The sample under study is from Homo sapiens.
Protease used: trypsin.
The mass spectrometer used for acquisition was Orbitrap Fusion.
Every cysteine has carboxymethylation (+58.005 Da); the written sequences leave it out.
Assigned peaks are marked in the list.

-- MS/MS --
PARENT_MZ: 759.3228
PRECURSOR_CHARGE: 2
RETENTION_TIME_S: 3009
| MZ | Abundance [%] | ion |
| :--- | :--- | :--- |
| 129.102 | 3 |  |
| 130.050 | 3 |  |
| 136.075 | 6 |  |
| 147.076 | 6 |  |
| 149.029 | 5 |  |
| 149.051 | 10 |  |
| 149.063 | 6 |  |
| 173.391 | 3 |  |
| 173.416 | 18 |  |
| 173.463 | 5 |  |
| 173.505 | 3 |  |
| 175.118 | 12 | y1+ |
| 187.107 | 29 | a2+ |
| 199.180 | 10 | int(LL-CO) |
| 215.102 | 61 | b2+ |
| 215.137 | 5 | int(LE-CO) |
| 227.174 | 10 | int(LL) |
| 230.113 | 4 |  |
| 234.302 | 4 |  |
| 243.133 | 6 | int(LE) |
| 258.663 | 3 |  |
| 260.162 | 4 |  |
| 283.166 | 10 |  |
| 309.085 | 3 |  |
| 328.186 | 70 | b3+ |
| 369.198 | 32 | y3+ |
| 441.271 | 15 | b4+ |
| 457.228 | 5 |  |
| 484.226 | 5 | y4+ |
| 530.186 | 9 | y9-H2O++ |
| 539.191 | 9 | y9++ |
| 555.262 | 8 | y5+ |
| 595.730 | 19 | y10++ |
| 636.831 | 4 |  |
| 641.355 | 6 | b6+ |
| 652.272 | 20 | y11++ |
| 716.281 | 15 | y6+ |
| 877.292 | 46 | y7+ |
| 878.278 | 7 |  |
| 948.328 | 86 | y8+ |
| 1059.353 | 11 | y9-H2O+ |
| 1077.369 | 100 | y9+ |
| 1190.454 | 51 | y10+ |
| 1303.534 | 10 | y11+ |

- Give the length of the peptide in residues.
  Length: 13 residues.

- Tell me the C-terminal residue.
  R (arginine).

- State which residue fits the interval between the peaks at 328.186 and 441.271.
  Subtraction gives 113.085, which matches the residue mass of leucine or isoleucine (L/I) (113.084).

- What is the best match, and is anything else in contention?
  DVLLEACCADGHR (near certain, 99%)

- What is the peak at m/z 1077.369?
  You are looking at y9+ at m/z 1077.369, which corresponds to the last 9 residues (EACCADGHR), charge 1+.

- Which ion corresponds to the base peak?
  m/z 1077.369 is identified as y9+, representing the last 9 residues (EACCADGHR), charge 1+.